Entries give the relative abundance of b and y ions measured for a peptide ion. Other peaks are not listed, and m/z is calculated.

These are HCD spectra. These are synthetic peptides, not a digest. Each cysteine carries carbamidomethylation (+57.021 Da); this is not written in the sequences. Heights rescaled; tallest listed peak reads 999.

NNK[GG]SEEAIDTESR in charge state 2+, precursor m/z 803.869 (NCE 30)
175.1190 50 y1
229.0931 50 b2
262.1510 160 y2
391.1936 70 y3
471.2310 300 b3
492.2412 230 y4
558.2631 50 b4
607.2682 420 y5
687.3057 30 b5
689.8259 240 y11^2+
720.3522 240 y6
746.8474 210 y12^2+
791.3893 390 y7
816.3482 40 b6
887.3854 60 b7
920.4319 340 y8
1000.4694 50 b8
1049.4746 370 y9
1115.4963 30 b9
1136.5066 999 y10
1378.6445 80 y11

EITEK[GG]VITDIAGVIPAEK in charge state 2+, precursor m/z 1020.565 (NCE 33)
147.1128 20 y1
243.1339 30 b2
276.1554 50 y2
344.1816 30 b3
347.1925 30 y3
444.2453 999 y4
557.3293 190 y5
572.2982 80 b9^2+
713.4192 90 y7
715.3621 60 b5
784.4564 140 y8
814.4305 60 b6
897.5404 70 y9
927.5146 60 b7
1012.5673 80 y10
1113.6150 220 y11
1226.6991 250 y12
1325.7675 200 y13
1327.7103 30 b11

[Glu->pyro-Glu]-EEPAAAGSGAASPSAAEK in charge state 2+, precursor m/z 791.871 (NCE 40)
147.1128 120 y1
241.0819 70 b2
276.1554 90 y2
338.1347 999 b3
347.1925 160 y3
409.1718 859 b4
418.2296 140 y4
480.2089 290 b5
505.2617 60 y5
551.2460 80 b6
602.3144 519 y6
608.2675 30 b7
689.3464 190 y7
760.3835 110 y8
831.4207 30 y9
888.4421 90 y10
975.4742 40 y11
1032.4956 120 y12
1103.5327 50 y13
1174.5698 20 y14

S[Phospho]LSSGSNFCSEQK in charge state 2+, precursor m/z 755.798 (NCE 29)
147.1128 260 y1
275.1714 290 y2
281.0897 480 b2
368.1217 290 b3
404.2140 120 y3
491.2460 539 y4
528.7244 30 y9^2+
572.2404 90 y10^2+
615.7564 180 y11^2+
651.2767 689 y5
798.3451 500 y6
860.3186 30 b8
912.3880 480 y7
999.4200 460 y8
1056.4415 949 y9
1143.4735 999 y10
1230.5055 529 y11

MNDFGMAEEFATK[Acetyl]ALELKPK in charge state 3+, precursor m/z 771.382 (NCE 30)
147.1128 60 y1
244.1656 649 y2
246.0907 400 b2
361.1176 689 b3
372.2605 250 y3
484.8106 20 y8^2+
485.3446 160 y4
508.1860 50 b4
535.3344 50 y9^2+
565.2075 50 b5
570.8530 50 y10^2+
614.3872 200 y5
644.3872 100 y11^2+
696.2480 10 b6
708.9085 110 y12^2+
727.4713 200 y6
773.4298 170 y13^2+
798.5084 330 y7
808.9484 509 y14^2+
874.4686 250 y15^2+
902.9793 999 y16^2+
968.6139 190 y8
976.5135 400 y17^2+
1034.0270 430 y18^2+
1069.6616 330 y9
1091.0485 250 y19^2+
1140.6987 270 y10
1287.7671 210 y11
1416.8097 130 y12
1545.8523 70 y13
1616.8894 50 y14

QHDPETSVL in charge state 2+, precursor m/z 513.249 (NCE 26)
132.1019 552 y1
231.1703 355 y2
266.1248 53 b2
304.1272 66 b5^2+
318.2024 26 y3
354.6510 66 b6^2+
381.1517 145 b3
398.1670 223 b7^2+
447.7012 92 b8^2+
607.2471 105 b5
708.2947 145 b6
795.3268 999 b7
894.3952 473 b8

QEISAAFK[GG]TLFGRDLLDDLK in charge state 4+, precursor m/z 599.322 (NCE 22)
258.1085 90 b2
260.1969 350 y2
375.2238 40 y3
495.2562 40 b8^2+
522.7878 150 y9^2+
529.2617 40 b5
549.9737 280 y13^3+
596.3220 999 y10^2+
600.2988 90 b6
603.3348 70 y5
622.6755 210 y15^3+
646.3546 120 y16^3+
652.8641 390 y11^2+
675.3652 430 y17^3+
703.3879 749 y12^2+
712.3638 260 b18^3+
713.0599 400 y18^3+
747.3672 40 b7
824.4568 130 y13^2+